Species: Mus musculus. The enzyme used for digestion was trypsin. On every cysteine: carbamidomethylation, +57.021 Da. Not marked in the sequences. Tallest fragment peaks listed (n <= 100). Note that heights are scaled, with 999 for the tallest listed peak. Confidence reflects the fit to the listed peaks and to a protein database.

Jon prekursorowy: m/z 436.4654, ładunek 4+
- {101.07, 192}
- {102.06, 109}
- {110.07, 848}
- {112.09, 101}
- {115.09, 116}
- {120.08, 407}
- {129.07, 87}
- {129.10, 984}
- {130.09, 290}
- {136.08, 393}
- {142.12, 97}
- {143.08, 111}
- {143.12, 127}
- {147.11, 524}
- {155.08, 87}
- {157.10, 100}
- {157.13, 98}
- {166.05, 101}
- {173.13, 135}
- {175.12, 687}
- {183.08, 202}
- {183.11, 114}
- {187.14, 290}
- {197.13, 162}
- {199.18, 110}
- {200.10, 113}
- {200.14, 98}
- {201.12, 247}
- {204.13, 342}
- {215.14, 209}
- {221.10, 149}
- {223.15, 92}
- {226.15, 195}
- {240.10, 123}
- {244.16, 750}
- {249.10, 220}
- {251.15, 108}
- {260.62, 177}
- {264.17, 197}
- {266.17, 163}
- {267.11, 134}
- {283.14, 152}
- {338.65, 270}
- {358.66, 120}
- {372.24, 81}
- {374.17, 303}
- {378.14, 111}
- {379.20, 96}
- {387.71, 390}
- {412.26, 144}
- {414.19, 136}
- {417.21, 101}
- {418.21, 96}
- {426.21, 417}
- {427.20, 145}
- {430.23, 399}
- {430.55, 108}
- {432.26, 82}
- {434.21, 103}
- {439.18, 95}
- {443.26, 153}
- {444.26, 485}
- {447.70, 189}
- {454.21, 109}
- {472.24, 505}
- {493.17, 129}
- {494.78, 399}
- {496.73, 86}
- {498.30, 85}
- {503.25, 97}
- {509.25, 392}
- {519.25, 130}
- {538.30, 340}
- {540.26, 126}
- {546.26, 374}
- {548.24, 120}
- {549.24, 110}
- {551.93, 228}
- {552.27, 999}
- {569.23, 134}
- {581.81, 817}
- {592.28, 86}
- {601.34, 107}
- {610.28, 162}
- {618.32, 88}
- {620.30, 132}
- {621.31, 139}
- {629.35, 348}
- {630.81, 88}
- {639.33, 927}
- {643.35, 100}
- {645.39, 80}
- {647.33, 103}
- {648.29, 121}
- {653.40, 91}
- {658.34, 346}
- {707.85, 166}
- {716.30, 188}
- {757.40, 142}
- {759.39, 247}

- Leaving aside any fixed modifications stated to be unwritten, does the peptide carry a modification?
  No reportable modification.

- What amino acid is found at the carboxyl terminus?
  Arginine, i.e. R.

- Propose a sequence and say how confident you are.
  1. AQEHDSSTLNESIRR 99%

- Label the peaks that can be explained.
  101.07 = imm(Q) | 102.06 = imm(E) | 110.07 = imm(H) | 112.09 = imm(R-NH3) | 175.12 = y_1+ | 183.08 = b_2-NH3+ | 200.10 = b_2+ | 266.17 = y_4++ | 379.20 = y_6-NH3++ | 387.71 = y_6++ | 444.26 = y_7++ | 472.24 = y_12+++ | 494.78 = y_8++ | 538.30 = y_9++ | 581.81 = y_10++ | 630.81 = y_11-NH3++ | 639.33 = y_11++ | 643.35 = y_5-NH3+ | 707.85 = y_12++ | 757.40 = y_6-NH3+

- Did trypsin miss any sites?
  1: after R14.

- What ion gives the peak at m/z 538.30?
  The peak at m/z 538.30 is the ion y_9++, which here means the last 9 residues (STLNESIRR), charge 2+.

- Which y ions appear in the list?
  y1, y4, y6, y7, y8, y9, y10, y11 and y12.